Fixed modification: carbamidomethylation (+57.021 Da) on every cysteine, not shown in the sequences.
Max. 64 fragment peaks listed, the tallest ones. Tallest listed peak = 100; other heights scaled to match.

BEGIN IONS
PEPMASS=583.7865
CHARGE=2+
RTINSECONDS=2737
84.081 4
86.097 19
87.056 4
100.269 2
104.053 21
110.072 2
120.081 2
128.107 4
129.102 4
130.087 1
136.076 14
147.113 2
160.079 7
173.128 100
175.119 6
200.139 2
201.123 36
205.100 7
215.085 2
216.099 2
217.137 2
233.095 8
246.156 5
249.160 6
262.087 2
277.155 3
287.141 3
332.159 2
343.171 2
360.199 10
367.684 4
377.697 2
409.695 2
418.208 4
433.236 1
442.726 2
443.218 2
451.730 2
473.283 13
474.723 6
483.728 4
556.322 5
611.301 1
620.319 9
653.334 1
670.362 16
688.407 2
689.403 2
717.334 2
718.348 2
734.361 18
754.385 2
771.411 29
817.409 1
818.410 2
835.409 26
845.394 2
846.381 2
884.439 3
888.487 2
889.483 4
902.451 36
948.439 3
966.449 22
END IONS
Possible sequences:
1) SIMTNM[Oxidation]LNAR [almost certain]
Chemical formula: C46H83N15O16S2
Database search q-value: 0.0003
From protein: Peptidase, M16 family (PBR_1208, D8DZ96)
Organism: Segatella baroniae
Measured neutral mass: 1165.558 Da
Order not shown by the fragments: S1-I2
Labelled peaks:
86.097	immonium L/I
87.056	immonium N
104.053	immonium M
173.128	a(2)
175.119	y(1)
201.123	b(2)
205.100	int(MT-CO)
215.085	int(MT-H2O)
216.099	int(TN)
233.095	int(MT)
246.156	y(2)
262.087	int(NM[Oxidation])
343.171	y(3)-NH3
360.199	y(3)
367.684	y(6)^2
409.695	y(7)-NH3^2
418.208	y(7)^2
451.730	y(8)-CH4SO^2
473.283	y(4)
474.723	y(8)-H2O^2
483.728	y(8)^2
556.322	y(5)-CH4SO
620.319	y(5)
670.362	y(6)-CH4SO
717.334	y(6)-NH3
734.361	y(6)
771.411	y(7)-CH4SO
835.409	y(7)
902.451	y(8)-CH4SO
948.439	y(8)-H2O
966.449	y(8)

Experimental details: Biological source: Segatella baroniae B14. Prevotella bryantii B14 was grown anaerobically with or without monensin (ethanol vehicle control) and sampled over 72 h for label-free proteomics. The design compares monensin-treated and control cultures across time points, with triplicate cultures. Experimental condition: strain: B14; material: cells; medium: M2-B. The digesting enzyme was trypsin. Acquisition details: instrument Q Exactive HF, fragmentation HCD.